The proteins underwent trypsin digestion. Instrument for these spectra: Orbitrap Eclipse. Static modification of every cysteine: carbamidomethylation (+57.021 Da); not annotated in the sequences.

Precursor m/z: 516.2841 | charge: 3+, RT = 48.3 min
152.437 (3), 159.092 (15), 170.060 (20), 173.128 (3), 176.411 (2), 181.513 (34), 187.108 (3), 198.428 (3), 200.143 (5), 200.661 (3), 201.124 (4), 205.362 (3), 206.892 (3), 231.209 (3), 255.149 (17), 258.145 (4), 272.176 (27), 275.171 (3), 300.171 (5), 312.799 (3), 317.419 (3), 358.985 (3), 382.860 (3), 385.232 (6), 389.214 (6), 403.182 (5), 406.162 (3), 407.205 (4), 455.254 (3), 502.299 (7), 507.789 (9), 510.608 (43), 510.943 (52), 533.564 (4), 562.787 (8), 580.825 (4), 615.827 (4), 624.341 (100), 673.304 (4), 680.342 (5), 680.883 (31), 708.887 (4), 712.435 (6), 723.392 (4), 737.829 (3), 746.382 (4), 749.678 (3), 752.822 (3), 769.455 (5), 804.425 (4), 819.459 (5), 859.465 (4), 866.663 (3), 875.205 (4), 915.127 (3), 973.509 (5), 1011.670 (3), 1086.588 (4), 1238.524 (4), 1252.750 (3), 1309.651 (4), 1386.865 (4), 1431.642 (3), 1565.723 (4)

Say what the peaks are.
159.092 immonium W, 173.128 int. LS-CO, 201.124 int. LS, 258.145 y(2)-NH3, 272.176 a(2), 275.171 y(2), 300.171 b(2), 389.214 y(3), 502.299 y(4), 507.789 y(8)-NH3++, 510.608 precursor-NH3+++, 510.943 precursor-NH3+++ M+1, 580.825 y(9)++, 615.827 y(10)-NH3++, 624.341 y(10)++, 680.883 y(11)++, 712.435 y(6)

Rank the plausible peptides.
WLSERYPLLNQK
Probability correct: 99%
Other candidates: none

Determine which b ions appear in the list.
b2.